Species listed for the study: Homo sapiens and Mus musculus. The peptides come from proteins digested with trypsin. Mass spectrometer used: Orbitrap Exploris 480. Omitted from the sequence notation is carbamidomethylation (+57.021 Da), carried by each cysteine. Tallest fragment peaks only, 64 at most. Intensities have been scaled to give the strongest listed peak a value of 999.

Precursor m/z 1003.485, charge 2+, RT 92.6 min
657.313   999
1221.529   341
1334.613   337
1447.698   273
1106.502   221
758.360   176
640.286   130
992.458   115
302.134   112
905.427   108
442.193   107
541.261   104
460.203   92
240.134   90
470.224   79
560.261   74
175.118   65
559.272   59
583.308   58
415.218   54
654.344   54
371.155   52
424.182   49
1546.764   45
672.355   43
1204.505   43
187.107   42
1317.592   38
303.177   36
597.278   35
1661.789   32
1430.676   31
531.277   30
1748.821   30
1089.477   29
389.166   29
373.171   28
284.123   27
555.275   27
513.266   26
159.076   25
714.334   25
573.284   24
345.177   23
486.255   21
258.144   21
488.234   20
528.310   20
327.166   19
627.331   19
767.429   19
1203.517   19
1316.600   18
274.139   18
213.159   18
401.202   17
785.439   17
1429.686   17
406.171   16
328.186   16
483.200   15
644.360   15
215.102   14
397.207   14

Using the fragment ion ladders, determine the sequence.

The precursor's neutral mass is 2004.955 Da, given m/z 1003.485 and charge 2+.

y ions read from the C-terminal end; the starting point is water plus a proton (19.018):
y1 175.118: +156.100 = R
y2 303.177: +128.059 = Q
y4 560.261: +257.084 = tentatively C(+57.02) + P, or E + Q, order unknown
y5 657.313: +97.052 = P
y6 758.360: +101.047 = T
y7 905.427: +147.067 = F
y8 992.458: +87.031 = S
y9 1106.502: +114.044 = N
y10 1221.529: +115.027 = D
y11 1334.613: +113.084 = L/I
y12 1447.698: +113.085 = L/I
y13 1546.764: +99.066 = V
y14 1661.789: +115.025 = D
y15 1748.821: +87.032 = S
Step from the last y ion to MH+: 257.14 = tentatively E + K, or R + T, order unknown

b ions, from the N-terminus, starting at a proton (1.007):
b2 159.076: +158.069 = tentatively A + S, or G + T, order unknown
b3 258.144: +99.068 = V
b4 345.177: +87.033 = S
b5 460.203: +115.026 = D
b6 559.272: +99.069 = V
b7 672.355: +113.083 = L/I
b8 785.439: +113.084 = L/I

These singly charged ions give only part of the sequence: {158.069}VSDVLLDNSFTP{257.084}QR. L is written for L/I.

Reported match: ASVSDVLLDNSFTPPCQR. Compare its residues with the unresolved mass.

The gap of 158.069 is AS, calculated 158.069.
The gap of 257.084 is PC[Carbamidomethyl], calculated 257.083.
The whole peptide comes to 2004.957 Da, against 2004.955 measured.

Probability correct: 0.99
Ions assigned: 159.076 b2, 175.118 y1, 187.107 internal SV, 213.159 internal VL, 215.102 internal DV, 240.134 b3-H2O, 258.144 b3, 274.139 internal SVS, 284.123 internal VSD-H2O, 302.134 internal VSD, 303.177 y2, 327.166 b4-H2O, 328.186 internal DVL, 345.177 b4, 389.166 internal SVSD, 401.202 internal VSDV, 415.218 internal SDVL, 442.193 b5-H2O, 460.203 b5, 483.200 internal PPCQ, 531.277 a6, 541.261 b6-H2O, 559.272 b6, 560.261 y4, 640.286 y5-NH3, 644.360 a7, 654.344 b7-H2O, 657.313 y5, 672.355 b7, 758.360 y6, 767.429 b8-H2O, 785.439 b8, 905.427 y7, 992.458 y8, 1089.477 y9-NH3, 1106.502 y9, 1203.517 y10-H2O, 1204.505 y10-NH3, 1221.529 y10, 1316.600 y11-H2O, 1317.592 y11-NH3, 1334.613 y11, 1429.686 b14-NH3, 1430.676 y12-NH3, 1447.698 y12, 1546.764 y13, 1661.789 y14, 1748.821 y15